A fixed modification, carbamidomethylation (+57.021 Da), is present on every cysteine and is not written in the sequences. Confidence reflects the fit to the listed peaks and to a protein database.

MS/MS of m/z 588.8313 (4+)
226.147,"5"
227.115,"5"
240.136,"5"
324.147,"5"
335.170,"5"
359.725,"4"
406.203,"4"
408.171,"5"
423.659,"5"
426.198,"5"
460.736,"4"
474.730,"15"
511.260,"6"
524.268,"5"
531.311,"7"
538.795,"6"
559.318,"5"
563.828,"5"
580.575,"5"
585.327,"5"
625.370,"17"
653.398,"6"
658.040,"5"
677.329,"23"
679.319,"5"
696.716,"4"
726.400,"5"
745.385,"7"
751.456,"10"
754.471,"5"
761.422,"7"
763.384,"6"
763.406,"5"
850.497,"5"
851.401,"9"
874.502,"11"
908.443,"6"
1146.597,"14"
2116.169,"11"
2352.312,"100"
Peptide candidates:
- HVEREEAPVVVEKPKPAVNPK [90%]
Modifications: none; Elemental formula: C105H174N30O31; Precursor error: -0.0 ppm; Protein match: Transcriptional regulator (BruAb1_0591, Q57EG5); Measured neutral mass: 2351.296 Da; Order not fixed by the main ion series: H1-V2, E3-A7, V11-K15, P16-K21
Ion assignments: y6 (625.370); y12++ (653.398); y14++ (751.456); y19 (2116.169); b7 (851.401); b7++ (426.198); b8++ (474.730); b9++ (524.268); b10 (1146.597); p (2352.312)

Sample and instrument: This one is from Brucella abortus. The sample: material: cell lysate; extract: Strep-tag affinity pull-down of MpcA (MagStrep XT beads). Digestion protease: trypsin. MS instrument: timsTOF Pro.